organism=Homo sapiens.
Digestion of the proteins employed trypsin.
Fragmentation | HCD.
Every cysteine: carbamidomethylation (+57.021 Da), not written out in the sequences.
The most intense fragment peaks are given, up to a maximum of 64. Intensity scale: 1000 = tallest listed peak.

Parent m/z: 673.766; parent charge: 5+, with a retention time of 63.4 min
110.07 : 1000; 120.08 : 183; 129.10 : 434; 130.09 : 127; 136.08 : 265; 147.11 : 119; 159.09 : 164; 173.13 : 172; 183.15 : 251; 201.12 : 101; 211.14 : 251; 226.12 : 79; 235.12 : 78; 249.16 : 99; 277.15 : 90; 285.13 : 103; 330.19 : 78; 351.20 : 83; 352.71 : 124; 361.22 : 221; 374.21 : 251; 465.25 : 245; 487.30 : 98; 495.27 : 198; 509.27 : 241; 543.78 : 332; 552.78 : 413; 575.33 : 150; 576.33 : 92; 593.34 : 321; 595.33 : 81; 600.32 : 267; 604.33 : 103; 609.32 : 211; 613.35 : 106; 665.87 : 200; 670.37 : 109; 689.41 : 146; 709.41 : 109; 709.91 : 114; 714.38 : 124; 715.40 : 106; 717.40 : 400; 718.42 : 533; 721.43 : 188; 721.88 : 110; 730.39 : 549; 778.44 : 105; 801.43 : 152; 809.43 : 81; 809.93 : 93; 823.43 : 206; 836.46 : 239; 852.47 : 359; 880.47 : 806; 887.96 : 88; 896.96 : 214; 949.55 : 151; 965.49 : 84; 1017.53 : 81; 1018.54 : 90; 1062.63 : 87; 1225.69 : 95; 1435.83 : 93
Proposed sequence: NIRYGLYHSLLEWFHPLYLLDKKNGFK, 99%
Elemental formula: C163H238N40O38
Theoretical neutral mass: 3363.7921 Da
Matched intensity: 89%
Organism: Homo sapiens
Residues whose order the peaks leave open: N1-G5, P16-L17, G25-F26
Annotation:
immonium H 110.07
immonium F 120.08
y1-H2O 129.10
y1-NH3 130.09
immonium Y 136.08
y1 147.11
immonium W 159.09
SL-CO internal 173.13
PL-CO internal 183.15
SL internal 201.12
PL internal 211.14
HP internal 235.12
y2-NH3 277.15
FH internal 285.13
y3 351.20
y6-NH3^2 352.71
y6^2 361.22
PLY internal 374.21
y4 465.25
PLYL internal 487.30
FHPL internal 495.27
b8^2 509.27
b9-H2O^2 543.78
b9^2 552.78
a5 576.33
y5 593.34
b10-H2O^2 600.32
b5 604.33
b10^2 609.32
y10^2 613.35
b11^2 665.87
a6 689.41
y12-H2O^2 709.41
y12-NH3^2 709.91
PLYLLD internal 715.40
b6 717.40
y12^2 718.42
b12^2 730.39
b13^2 823.43
y7 836.46
a7 852.47
b7 880.47
b14-H2O^2 887.96
b14^2 896.96
y8 949.55
b15^2 965.49
b8 1017.53
b8+i 1018.54
y9 1062.63
y10 1225.69
y12 1435.83